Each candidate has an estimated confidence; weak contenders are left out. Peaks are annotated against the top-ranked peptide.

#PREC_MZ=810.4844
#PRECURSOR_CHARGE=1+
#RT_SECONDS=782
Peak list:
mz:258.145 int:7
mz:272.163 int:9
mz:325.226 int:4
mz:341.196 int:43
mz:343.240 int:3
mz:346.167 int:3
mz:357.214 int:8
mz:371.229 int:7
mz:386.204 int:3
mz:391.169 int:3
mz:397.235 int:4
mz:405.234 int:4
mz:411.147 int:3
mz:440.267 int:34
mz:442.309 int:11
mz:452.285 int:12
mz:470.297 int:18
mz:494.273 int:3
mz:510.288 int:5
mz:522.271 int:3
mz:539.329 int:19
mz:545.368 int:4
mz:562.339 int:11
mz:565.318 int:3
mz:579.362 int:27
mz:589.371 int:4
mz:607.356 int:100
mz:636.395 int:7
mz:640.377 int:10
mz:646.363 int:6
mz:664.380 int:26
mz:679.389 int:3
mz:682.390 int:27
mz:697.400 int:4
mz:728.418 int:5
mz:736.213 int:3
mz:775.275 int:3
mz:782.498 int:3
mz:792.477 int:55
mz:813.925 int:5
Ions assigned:
  341.196 y3
  440.267 y4
  539.329 y5
  640.377 y6
  697.400 y7
  272.163 b3
  371.229 b4
  470.297 b5
  607.356 b6
  664.380 b7
  679.389 y7-H2O
  452.285 b5-H2O
  646.363 b7-H2O
  343.240 a4
  442.309 a5
  579.362 a6
  792.477 precursor-H2O
  258.145 internal GTV
  357.214 internal GTVV
Potential peptides:
1) LGTVVHGK (98%)
PTMs: none | Theoretical neutral mass: 809.4759 Da | Mass error: +1.5 ppm | Explained intensity: 78% | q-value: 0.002 | Protein match: Mitochondrial carrier homolog 2 (MTCH2, Q9Y6C9) | Protein positions: 83-90 | Organism: Homo sapiens

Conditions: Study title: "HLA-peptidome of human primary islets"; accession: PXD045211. Organism: Homo sapiens. Sample conditions: material: pancreatic islets; clinical group: non-diabetic donor; treatment: none (untreated); extract: HLA class I-bound peptides (W6/32 immunoprecipitation). Keep in mind that nobody digested this sample with a protease before measuring it. The instrument was timsTOF SCP.